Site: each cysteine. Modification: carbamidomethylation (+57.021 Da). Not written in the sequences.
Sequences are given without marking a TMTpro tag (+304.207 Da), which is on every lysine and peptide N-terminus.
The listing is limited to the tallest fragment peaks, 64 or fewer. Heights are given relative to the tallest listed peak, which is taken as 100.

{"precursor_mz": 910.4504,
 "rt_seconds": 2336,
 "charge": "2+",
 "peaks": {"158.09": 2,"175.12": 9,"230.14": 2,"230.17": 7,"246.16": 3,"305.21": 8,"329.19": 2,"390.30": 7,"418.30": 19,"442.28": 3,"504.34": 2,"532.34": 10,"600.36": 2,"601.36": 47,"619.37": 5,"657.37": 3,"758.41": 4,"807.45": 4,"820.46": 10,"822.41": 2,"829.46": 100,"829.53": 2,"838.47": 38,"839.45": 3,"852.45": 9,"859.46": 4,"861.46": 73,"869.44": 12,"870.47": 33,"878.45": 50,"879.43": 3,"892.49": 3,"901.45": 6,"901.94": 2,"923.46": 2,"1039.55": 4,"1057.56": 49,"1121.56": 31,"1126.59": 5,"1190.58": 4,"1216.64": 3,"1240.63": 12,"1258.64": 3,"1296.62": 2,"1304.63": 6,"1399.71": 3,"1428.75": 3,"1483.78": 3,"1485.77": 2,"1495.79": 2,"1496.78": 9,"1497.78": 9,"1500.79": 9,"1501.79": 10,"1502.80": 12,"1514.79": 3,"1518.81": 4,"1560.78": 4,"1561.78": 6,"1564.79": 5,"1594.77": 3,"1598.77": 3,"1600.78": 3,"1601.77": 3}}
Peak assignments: y1 +R = 175.12, y2 +A = 246.16, y7 = 822.41, y8 +T = 923.46, y10 +PT = 1121.56, b1 +L = 418.30, b2 +N = 532.34, y1-NH3 = 158.09, y3-CH4SO = 329.19, y4-CH4SO = 442.28, y6-CH4SO = 657.37, y7-CH4SO = 758.41, y8-CH4SO = 859.46, y10-CH4SO = 1057.56, y11-H3PO4 = 1190.58, y12-H3PO4 = 1304.63, b3-H3PO4 = 601.36, b5-H2O = 879.43, b9-H3PO4 = 1216.64, b9-H2O = 1296.62, a1 = 390.30, a2 = 504.34, parent-H3PO4++ = 861.46, parent-CH4SO++ = 878.45, parent-H2O++ = 901.45, parent-NH3++ = 901.94, cleaved tag = 305.21
Top candidate: LNS(ph)PTTTSQIM(ox)AR
Reliability: 99%
Elemental formula: C66[13C]7H128N19[15N]2O28PS
Theoretical neutral mass: 1818.8872 Da

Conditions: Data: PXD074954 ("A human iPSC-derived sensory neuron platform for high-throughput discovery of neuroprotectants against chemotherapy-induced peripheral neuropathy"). Taxonomy: Homo sapiens. Sample details: run type: fraction series; extract: Fe-NTA phosphopeptide enrichment; fraction: 16. Peptides were generated by digestion with trypsin. MS/MS on Orbitrap Ascend, fragmentation by HCD.